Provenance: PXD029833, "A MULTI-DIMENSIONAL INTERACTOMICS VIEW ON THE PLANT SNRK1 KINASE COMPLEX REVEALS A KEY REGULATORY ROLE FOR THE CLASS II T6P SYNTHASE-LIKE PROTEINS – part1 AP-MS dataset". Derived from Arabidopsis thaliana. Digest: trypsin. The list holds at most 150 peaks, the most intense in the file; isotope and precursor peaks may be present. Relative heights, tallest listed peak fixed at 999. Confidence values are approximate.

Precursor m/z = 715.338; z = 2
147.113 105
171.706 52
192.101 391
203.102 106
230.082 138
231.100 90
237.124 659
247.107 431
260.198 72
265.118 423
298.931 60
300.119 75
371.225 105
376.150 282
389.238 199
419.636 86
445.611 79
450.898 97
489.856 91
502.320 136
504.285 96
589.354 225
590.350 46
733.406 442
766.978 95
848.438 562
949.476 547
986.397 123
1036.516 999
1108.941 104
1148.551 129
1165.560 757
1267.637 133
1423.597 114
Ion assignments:
147.113	y1
260.198	y2
389.238	y3
502.320	y4
589.354	y5
733.406	y7
848.438	y8
949.476	y9
1036.516	y10
1165.560	y11
265.118	b2
371.225	y3-H2O
1148.551	y11-NH3
247.107	b2-H2O
376.150	b3-H2O
237.124	a2
Putative peptide: YTESTDGSSIEIK
Estimated confidence: 99%
Formula: C60H96N14O26; Share of listed intensity explained: 75%; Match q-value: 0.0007; Source protein: Probable alpha,alpha-trehalose-phosphate synthase [UDP-forming] 7 (TPS7, Q9LMI0); Neutral mass: 1428.661 Da; Order taken from the database: Y1-T2, G7-S8